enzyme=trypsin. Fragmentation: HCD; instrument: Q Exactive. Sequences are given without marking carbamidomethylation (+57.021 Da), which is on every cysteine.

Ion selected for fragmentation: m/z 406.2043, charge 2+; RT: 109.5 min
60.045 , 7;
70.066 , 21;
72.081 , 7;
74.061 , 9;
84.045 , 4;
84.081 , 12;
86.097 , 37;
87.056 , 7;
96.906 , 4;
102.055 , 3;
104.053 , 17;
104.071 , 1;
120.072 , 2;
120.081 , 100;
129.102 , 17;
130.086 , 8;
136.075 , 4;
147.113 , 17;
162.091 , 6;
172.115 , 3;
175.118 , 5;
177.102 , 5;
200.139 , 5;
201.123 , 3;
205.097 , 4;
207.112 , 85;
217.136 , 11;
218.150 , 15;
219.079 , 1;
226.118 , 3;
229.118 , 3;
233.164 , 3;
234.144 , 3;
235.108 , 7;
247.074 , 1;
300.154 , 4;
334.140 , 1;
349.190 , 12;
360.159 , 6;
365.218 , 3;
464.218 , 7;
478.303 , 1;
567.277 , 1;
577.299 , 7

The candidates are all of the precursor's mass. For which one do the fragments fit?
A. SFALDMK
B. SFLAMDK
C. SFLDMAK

Option C, SFLDMAK. Matched ions (b and y): 3 for A, 4 for B and 6 for C.

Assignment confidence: 99%
Peak annotations: 120.08: F immonium, 207.11: a2, 86.10: L/I immonium, 129.10: y1-H2O, 104.05: M immonium, 147.11: y1, 218.15: y2, 84.08: K-NH3 immonium, 349.19: y3, 130.09: y1-NH3, 60.05: a1, 235.11: b2, 577.30: y5, 464.22: y4, 360.16: int LDM, 200.14: y2-H2O, 229.12: int LD, 201.12: y2-NH3, 247.07: int DM, 219.08: int DM-CO